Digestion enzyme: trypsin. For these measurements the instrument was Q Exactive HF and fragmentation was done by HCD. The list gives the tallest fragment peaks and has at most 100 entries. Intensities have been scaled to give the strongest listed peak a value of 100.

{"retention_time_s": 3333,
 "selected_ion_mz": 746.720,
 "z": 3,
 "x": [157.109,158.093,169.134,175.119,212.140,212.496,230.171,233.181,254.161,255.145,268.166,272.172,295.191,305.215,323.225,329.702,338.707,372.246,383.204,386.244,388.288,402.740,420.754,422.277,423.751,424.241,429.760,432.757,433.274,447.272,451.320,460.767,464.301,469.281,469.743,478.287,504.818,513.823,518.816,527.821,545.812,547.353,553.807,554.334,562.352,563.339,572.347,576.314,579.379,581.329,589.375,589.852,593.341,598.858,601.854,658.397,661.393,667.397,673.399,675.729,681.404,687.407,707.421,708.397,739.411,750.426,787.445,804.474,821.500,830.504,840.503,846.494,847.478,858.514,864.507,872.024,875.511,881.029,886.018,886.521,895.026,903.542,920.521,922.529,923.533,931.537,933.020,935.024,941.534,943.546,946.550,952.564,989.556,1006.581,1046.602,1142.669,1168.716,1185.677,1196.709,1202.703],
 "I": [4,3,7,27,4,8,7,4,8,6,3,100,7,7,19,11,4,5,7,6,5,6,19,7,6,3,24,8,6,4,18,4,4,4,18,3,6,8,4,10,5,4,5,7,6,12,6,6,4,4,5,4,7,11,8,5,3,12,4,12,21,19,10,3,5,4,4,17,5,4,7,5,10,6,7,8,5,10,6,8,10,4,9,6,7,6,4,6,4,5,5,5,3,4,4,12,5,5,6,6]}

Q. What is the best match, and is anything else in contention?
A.
- (tmtpro)-QRS(ph)LS(ph)PVAAPPLREPR (prob. 0.99)

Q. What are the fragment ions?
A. 272.172 is y2, 175.119 is y1, 469.743 is b5-H3PO4++, 329.702 is b3-H3PO4++, 847.478 is y7-NH3, 254.161 is y2-H2O, 601.854 is y11++, 432.757 is y7++, 864.507 is y7, 305.215 is tag ion, 383.204 is y3-H2O, 593.341 is y11-NH3++, 295.191 is b2++, 433.274 is b1, 572.347 is b2-NH3, 386.244 is b4-H3PO4++, 255.145 is y2-NH3, 423.751 is y7-H2O++, 1202.703 is y11, 658.397 is b3-H3PO4, 846.494 is y7-H2O, 1185.677 is y11-NH3, 589.375 is b2, 750.426 is y6-NH3, 157.109 is y1-H2O, 1006.581 is y9, 464.301 is int(PPLR), 268.166 is int(PVA), 989.556 is y9-NH3, 158.093 is y1-NH3, 424.241 is y7-NH3++

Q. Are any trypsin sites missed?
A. 2: after R2 and R13.

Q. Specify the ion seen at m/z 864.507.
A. m/z 864.507 represents y7, namely the last 7 residues (PPLREPR), charge 1+.